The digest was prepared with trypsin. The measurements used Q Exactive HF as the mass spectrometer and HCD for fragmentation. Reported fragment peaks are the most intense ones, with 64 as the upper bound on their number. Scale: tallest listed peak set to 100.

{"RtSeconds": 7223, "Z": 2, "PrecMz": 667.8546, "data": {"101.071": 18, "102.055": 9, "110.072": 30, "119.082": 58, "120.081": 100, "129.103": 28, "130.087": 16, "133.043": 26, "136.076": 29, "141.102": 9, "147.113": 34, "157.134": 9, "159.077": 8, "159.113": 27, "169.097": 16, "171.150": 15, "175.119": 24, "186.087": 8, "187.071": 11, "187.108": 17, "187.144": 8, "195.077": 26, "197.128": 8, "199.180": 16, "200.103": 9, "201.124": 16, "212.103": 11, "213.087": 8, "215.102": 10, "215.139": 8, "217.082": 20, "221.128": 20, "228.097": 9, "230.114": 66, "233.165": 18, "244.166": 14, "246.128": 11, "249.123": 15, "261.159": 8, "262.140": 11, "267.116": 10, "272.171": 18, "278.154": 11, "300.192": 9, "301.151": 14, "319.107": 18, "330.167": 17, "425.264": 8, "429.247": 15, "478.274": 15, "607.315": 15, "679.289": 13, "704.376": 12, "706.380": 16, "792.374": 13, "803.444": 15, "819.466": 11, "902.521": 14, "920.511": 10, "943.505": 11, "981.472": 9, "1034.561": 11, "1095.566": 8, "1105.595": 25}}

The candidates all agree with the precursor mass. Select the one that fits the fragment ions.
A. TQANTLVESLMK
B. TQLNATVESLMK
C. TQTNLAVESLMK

Choice A, TQANTLVESLMK. Matched b and y ions stand at 11 for A, 7 for B and 7 for C.

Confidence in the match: very high
Assignments:
imm(Q) 101.071
imm(E) 102.055
y1-H2O 129.103
y1-NH3 130.087
y1 147.113
b2-H2O 212.103
b2-NH3 213.087
b2 230.114
y2 278.154
b3 301.151
internal-ESL 330.167
y4 478.274
y5 607.315
y6 706.380
y7 819.466
y8 920.511
y9 1034.561
y10 1105.595